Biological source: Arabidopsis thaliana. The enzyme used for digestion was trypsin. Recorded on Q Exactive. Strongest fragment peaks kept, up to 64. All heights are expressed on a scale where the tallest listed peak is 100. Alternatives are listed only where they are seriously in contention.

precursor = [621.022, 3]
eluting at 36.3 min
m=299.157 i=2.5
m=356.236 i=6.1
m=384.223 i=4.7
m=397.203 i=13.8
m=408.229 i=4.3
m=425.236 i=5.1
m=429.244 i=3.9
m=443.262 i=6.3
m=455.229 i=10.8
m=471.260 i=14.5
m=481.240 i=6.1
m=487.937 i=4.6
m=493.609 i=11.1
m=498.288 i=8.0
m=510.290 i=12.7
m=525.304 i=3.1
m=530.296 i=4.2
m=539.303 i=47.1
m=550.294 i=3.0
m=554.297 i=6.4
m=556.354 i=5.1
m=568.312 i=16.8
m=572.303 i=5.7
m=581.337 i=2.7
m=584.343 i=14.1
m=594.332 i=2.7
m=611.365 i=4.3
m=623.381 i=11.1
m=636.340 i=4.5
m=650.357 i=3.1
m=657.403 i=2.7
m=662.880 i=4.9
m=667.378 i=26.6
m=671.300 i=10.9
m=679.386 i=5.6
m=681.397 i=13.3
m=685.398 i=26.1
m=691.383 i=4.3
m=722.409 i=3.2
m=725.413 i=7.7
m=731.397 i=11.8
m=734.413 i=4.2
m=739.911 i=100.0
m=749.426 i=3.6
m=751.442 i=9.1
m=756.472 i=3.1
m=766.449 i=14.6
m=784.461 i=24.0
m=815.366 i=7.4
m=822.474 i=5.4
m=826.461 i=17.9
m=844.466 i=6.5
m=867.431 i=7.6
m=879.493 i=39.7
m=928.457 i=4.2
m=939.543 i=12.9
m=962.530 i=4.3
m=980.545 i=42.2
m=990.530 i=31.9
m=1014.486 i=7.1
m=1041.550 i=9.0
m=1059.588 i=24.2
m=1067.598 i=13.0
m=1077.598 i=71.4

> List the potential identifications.
NKIDITVPTGAQIIYSK [99%]

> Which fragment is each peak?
{"b7-NH3++": 384.223, "y3": 397.203, "a4": 443.262, "internal-PTGAQ": 455.229, "b4": 471.260, "y4": 510.290, "y10-H2O++": 530.296, "y10++": 539.303, "internal-PTGAQI": 568.312, "b5": 584.343, "y5": 623.381, "b6-H2O": 667.378, "b6": 685.398, "y6-NH3": 734.413, "y6": 751.442, "b7-H2O": 766.449, "b7": 784.461, "y7": 822.474, "y8": 879.493, "y9-H2O": 962.530, "y9": 980.545, "y10-H2O": 1059.588, "y10": 1077.598}

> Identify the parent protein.
20 kDa chaperonin, chloroplastic (CPN20, O65282), residues 111 to 127.

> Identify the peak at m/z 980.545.
m/z 980.545 = y9; the last 9 residues (TGAQIIYSK), charge 1+.

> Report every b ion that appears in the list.
b4, b5, b6 and b7.

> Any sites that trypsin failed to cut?
1 found, after K2.